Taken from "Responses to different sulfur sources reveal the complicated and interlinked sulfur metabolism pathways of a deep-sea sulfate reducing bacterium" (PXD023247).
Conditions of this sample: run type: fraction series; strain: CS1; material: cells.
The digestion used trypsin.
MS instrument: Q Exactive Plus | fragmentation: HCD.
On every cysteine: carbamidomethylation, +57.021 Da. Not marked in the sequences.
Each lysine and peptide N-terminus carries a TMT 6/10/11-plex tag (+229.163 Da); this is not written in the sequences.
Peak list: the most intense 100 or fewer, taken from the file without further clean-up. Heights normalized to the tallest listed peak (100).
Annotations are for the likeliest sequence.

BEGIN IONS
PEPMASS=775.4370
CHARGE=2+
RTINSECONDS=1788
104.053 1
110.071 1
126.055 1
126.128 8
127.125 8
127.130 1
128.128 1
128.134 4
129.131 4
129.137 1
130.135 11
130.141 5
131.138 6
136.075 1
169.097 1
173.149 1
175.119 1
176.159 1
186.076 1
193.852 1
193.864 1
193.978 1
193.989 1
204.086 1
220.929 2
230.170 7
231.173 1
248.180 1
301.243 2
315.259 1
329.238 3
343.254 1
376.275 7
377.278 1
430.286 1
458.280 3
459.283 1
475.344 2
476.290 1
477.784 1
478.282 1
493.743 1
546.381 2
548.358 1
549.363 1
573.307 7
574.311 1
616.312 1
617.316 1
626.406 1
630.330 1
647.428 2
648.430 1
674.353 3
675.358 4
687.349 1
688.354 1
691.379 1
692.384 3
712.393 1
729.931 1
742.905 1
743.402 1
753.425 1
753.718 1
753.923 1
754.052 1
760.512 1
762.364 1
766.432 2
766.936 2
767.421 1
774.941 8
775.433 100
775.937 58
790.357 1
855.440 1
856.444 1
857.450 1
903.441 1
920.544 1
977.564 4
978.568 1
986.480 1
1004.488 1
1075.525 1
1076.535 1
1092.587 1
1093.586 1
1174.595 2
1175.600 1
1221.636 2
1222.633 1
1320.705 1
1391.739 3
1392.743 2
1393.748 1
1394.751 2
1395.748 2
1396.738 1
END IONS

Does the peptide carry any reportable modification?
None.

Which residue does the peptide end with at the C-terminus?
The residue is lysine (K).

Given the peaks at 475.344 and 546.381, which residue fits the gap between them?
The gap is 71.037, which matches alanine (A), residue mass 71.037.

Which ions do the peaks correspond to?
126.128 = tag reporter, 127.125 = tag reporter, 127.130 = tag reporter, 128.128 = tag reporter, 128.134 = tag reporter, 129.131 = tag reporter, 129.137 = tag reporter, 130.135 = tag reporter, 130.141 = tag reporter, 131.138 = tag reporter, 230.170 = cleaved tag, 231.173 = cleaved tag iso1, 301.243 = a1, 329.238 = b1, 376.275 = y1, 377.278 = y1 iso1, 430.286 = a2, 458.280 = b2, 459.283 = b2 iso1, 475.344 = y2, 546.381 = y3, 573.307 = b3, 574.311 = b3 iso1, 630.330 = b4, 647.428 = y4, 648.430 = y4 iso1, 760.512 = y5, 762.364 = a5, 766.432 = parent-H2O++, 766.936 = parent-H2O++ iso1, 775.433 = parent++, 775.937 = parent++ iso1, 790.357 = b5, 903.441 = b6, 920.544 = y6, 977.564 = y7, 978.568 = y7 iso1, 986.480 = b7-H2O, 1004.488 = b7, 1075.525 = b8, 1076.535 = b8 iso1, 1092.587 = y8, 1093.586 = y8 iso1, 1174.595 = b9, 1175.600 = b9 iso1, 1221.636 = y9, 1222.633 = y9 iso1

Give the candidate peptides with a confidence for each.
VEDGCITAVK
Estimated probability: 99%
Also possible: none

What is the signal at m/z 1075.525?
m/z 1075.525 corresponds to b8, i.e. the first 8 residues (VEDGCITA), charge 1+.

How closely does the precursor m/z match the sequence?
Error +0.5 ppm vs. calculated m/z 775.4366.

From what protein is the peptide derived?
Molybdopterin oxidoreductase family protein (E8L03_08020, A0ABX6NGJ2), residues 21 to 30 (shared; other genes: 1).

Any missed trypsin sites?
There are none.